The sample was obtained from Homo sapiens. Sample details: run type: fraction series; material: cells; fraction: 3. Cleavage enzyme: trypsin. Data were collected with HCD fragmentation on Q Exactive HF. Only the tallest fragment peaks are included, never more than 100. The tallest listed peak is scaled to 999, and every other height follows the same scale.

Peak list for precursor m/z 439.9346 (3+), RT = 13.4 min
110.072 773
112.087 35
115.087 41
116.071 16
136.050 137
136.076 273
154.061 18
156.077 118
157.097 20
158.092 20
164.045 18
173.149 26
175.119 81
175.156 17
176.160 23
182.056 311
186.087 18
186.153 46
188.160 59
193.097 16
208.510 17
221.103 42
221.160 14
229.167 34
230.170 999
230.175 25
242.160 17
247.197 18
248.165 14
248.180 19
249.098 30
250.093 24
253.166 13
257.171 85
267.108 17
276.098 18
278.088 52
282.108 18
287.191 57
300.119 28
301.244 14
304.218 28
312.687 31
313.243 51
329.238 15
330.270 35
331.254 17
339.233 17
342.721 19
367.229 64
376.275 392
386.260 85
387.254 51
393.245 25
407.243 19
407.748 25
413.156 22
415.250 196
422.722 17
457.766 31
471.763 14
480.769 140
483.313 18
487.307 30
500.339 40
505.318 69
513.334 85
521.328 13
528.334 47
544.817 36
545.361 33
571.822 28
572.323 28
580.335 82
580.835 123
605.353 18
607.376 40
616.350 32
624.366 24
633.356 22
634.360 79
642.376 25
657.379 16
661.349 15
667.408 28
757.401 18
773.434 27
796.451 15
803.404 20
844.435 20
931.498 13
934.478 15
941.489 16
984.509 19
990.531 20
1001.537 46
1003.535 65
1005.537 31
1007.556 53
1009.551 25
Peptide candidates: {"[+229.1629]-GQIREEK[+229.1629]": "very strong"}
Formula: C51[13C]8H102N14[15N]2O17; Monoisotopic mass: 1316.7818 Da; Precursor error: +0.1 ppm; From protein: GRIP1-associated protein 1 (GRIPAP1, Q4V328); Location: 489-495; Taxon: Homo sapiens; Stretches of unproven order: none
Peak annotations:
112.087: imm R-NH3
230.170: whole tag
253.166: y2++
287.191: b1
342.721: b4++
376.275: y1
387.254: a2
407.243: b5++
415.250: b2
471.763: b6++
487.307: y2-H2O
500.339: a3
505.318: y2
528.334: b3
616.350: y3-H2O
634.360: y3
667.408: b4-NH3
773.434: y4-NH3
796.451: b5-NH3